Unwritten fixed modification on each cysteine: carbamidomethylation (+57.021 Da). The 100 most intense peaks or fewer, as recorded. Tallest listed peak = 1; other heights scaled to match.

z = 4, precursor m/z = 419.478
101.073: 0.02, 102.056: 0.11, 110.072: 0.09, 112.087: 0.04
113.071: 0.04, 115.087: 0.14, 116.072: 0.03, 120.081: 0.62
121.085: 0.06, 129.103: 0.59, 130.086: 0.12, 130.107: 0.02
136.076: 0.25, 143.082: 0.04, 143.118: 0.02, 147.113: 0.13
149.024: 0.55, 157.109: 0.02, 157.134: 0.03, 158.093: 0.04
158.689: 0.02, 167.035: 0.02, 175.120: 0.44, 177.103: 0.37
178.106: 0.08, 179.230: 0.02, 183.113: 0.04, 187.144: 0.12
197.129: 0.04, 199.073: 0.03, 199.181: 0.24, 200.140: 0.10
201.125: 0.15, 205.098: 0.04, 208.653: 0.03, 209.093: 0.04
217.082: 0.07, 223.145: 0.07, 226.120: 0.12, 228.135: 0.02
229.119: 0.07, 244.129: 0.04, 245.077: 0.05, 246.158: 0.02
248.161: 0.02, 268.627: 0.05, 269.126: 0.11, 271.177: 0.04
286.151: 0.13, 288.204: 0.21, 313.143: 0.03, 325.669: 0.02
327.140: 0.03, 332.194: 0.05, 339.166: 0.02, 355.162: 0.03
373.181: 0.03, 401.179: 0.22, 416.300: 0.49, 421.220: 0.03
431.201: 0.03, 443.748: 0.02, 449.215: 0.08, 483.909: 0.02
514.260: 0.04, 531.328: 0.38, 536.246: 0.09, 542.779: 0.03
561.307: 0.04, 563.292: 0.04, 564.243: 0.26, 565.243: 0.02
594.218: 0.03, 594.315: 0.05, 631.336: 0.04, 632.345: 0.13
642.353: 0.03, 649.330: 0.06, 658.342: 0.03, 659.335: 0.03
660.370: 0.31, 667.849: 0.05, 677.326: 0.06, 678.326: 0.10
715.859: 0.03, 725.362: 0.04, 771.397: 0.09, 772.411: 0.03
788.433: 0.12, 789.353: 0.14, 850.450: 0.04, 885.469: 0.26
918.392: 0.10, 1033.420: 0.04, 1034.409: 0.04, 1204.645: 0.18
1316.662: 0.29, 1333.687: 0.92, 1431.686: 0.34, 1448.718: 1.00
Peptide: ILDERYPQEDKIR, 99%
PTMs: none; Formula: C73H119N21O24; Explained intensity: 57%; Backbone bonds with an ion: 9 of 12; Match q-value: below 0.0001; Neutral mass: 1673.883 Da; Order not fixed by the main ion series: R5-P7
Annotation:
m/z 101.073: Imm-Q
m/z 102.056: Imm-E
m/z 112.087: Imm-R-NH3
m/z 136.076: Imm-Y
m/z 157.109: y1-H2O
m/z 158.093: y1-NH3
m/z 175.120: y1
m/z 199.181: a2
m/z 200.140: y3-NH3++
m/z 201.125: internal-LD-CO
m/z 208.653: y3++
m/z 217.082: internal-DE-CO
m/z 226.120: internal-PQ
m/z 229.119: internal-LD
m/z 244.129: internal-DK
m/z 245.077: internal-DE
m/z 271.177: y2-NH3
m/z 286.151: internal-ER
m/z 288.204: y2
m/z 355.162: internal-PQE
m/z 401.179: internal-DER
m/z 416.300: y3
m/z 449.215: internal-ERY
m/z 514.260: internal-LDER
m/z 531.328: y4
m/z 564.243: internal-DERY
m/z 565.243: internal-DERY isotope
m/z 594.315: y9-NH3++
m/z 642.353: y5-H2O
m/z 658.342: y10-H2O++
m/z 660.370: y5
m/z 715.859: y11-H2O++
m/z 771.397: y6-NH3
m/z 788.433: y6
m/z 1204.645: y9
m/z 1316.662: y10-NH3
m/z 1333.687: y10
m/z 1431.686: y11-NH3
m/z 1448.718: y11

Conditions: Conditions of this sample: material: cell pellet. Proteins were cut into peptides with trypsin. Instrument for these spectra: Q Exactive.